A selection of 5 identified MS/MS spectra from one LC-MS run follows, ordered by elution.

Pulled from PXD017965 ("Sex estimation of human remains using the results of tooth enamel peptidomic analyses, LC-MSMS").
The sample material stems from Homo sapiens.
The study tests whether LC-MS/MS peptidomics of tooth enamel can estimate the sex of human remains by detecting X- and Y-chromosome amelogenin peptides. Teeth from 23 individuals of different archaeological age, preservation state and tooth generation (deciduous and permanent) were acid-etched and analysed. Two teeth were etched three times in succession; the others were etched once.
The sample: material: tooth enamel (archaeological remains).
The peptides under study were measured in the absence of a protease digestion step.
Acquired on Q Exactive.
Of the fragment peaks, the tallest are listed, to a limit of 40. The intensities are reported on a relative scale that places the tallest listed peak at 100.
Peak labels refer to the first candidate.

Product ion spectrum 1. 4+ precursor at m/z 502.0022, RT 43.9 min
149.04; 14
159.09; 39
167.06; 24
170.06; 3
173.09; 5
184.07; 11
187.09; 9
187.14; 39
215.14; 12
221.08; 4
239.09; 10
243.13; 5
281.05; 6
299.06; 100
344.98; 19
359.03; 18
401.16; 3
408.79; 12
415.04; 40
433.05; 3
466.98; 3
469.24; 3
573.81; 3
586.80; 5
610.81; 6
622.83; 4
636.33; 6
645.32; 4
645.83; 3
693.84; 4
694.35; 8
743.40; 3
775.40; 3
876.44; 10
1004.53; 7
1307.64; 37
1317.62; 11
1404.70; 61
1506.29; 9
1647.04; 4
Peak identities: 159.09 = immonium W | 187.14 = a2 | 215.14 = b2 | 243.13 = int(LE) | 610.81 = y10++ | 645.32 = y11-H2O++ | 693.84 = y12-H2O++ | 775.40 = y6 | 876.44 = y7 | 1004.53 = y8 | 1307.64 = y11 | 1404.70 = y12
Best hit: TLEAWPSTDKTKREEVD
Estimated confidence: fairly confident
Chemical formula: C86H137N23O32

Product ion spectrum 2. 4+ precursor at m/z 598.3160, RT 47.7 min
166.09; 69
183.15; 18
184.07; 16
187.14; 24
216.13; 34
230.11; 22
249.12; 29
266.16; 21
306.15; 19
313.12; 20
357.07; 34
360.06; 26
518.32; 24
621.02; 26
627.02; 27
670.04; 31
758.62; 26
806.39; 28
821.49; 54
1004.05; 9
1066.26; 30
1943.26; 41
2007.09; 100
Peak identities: 166.09 = y1 | 216.13 = b2 | 249.12 = y2-CH4SO | 266.16 = int(HK) | 313.12 = y2 | 518.32 = b10++ | 627.02 = b18+++ | 821.49 = b8 | 1004.05 = b20++ | 2007.09 = b20
Best hit: SKAVHKAVLTIDEKGTEAAGAM[Oxidation]F
Estimated confidence: fairly confident
Chemical formula: C104H172N28O34S

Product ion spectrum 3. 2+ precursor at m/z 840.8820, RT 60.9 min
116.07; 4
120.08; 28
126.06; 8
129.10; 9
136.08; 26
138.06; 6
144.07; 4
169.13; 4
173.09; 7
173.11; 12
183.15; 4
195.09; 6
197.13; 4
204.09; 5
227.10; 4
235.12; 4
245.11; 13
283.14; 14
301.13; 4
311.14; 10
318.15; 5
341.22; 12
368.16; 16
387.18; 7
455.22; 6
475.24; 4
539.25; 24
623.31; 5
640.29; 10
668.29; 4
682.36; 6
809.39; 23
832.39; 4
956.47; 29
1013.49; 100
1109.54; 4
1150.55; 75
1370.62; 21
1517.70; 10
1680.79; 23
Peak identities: 120.08 = immonium F | 136.08 = immonium Y | 195.09 = int(HG) | 283.14 = a2 | 301.13 = int(YH) | 311.14 = b2 | 368.16 = b3 | 539.25 = y4 | 640.29 = a5 | 668.29 = b5 | 809.39 = y7 | 956.47 = y8 | 1013.49 = y9 | 1150.55 = y10 | 1370.62 = y12 | 1517.70 = y13
Best hit: YFGYHGFGGRPPYY
Estimated confidence: confident
Chemical formula: C84H101N19O19

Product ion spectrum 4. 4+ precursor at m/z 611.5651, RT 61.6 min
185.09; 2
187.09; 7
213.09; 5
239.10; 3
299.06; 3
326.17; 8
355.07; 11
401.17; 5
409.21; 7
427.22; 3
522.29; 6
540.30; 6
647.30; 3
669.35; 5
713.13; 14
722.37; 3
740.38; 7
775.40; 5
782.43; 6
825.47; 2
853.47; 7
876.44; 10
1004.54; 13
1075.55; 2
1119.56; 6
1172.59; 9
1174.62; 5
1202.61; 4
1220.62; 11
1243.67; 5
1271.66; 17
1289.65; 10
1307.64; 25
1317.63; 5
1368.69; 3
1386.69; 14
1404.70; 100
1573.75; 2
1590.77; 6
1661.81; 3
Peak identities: 185.09 = int(PS) | 213.09 = int(PD) | 326.17 = b3 | 401.17 = int(PSTD) | 427.22 = int(PDLT) | 522.29 = b5-H2O | 540.30 = b5 | 647.30 = y5 | 669.35 = int(PDLTLE) | 775.40 = y6 | 782.43 = b7 | 825.47 = a8 | 853.47 = b8 | 876.44 = y7 | 1004.54 = y8 | 1119.56 = y9 | 1202.61 = y10-H2O | 1220.62 = y10 | 1307.64 = y11 | 1386.69 = y12-H2O | 1404.70 = y12 | 1573.75 = y13-NH3 | 1590.77 = y13 | 1661.81 = y14
Best hit: LPDLTLEAWPSTDKTKREEVD
Estimated confidence: fairly confident
Chemical formula: C107H171N27O38

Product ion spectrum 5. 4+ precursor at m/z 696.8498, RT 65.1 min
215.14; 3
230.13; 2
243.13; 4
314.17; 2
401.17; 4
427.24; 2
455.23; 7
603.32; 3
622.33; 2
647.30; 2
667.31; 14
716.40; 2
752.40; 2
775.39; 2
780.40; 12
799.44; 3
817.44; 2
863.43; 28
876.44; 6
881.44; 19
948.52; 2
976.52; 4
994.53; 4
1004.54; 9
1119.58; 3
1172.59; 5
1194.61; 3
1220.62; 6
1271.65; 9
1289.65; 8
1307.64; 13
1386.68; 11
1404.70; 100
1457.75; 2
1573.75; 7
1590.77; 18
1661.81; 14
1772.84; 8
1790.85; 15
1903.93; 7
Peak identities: 215.14 = int(LT) | 243.13 = int(LE) | 314.17 = int(LEA) | 401.17 = int(PSTD) | 427.24 = a4 | 455.23 = b4 | 603.32 = b6-CH4SO | 647.30 = y5 | 667.31 = b6 | 716.40 = b7-CH4SO | 752.40 = a7 | 775.39 = y6 | 780.40 = b7 | 863.43 = b8-H2O | 876.44 = y7 | 881.44 = b8 | 976.52 = b9-H2O | 994.53 = b9 | 1004.54 = y8 | 1194.61 = b11 | 1220.62 = y10 | 1307.64 = y11 | 1386.68 = y12-H2O | 1404.70 = y12 | 1573.75 = y13-NH3 | 1590.77 = y13 | 1661.81 = y14 | 1772.84 = y15-H2O | 1790.85 = y15 | 1903.93 = y16
Best hit: PPM[Oxidation]LPDLTLEAWPSTDKTKREEVD
Estimated confidence: confident
Chemical formula: C122H194N30O42S